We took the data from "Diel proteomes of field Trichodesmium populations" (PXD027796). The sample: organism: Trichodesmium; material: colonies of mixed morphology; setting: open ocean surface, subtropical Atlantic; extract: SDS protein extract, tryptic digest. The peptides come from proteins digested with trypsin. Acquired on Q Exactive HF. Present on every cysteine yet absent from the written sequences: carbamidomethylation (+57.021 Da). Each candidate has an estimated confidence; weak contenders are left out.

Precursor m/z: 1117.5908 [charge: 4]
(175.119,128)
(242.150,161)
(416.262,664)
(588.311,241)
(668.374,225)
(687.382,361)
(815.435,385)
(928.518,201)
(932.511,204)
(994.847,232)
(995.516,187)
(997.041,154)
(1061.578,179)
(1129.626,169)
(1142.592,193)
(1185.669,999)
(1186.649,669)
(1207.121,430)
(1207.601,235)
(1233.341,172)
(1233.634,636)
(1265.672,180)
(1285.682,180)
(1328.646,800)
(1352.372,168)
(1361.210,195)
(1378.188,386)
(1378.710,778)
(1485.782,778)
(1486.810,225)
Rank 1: VSIRPDEISQIIRDQIEQYEQDVKVSNVGTVLQVGDGIAR
Match confidence: highly likely, 90%
Modifications: none
Elemental formula: C192H320N56O66
Monoisotopic mass: 4466.3405 Da
Error: -1.4 ppm
Bonds covered: 15 of 39
Peaks accounted for: 175.119 y1 | 242.150 internal QI | 416.262 y4 | 588.311 y6 | 668.374 b6 | 687.382 y7 | 815.435 y8 | 928.518 y9 | 932.511 b16++ | 994.847 b25+++ | 997.041 b17++ | 1142.592 b19++ | 1185.669 y12 | 1207.121 b20++ | 1328.646 b22++ | 1378.188 b23++ | 1485.782 y15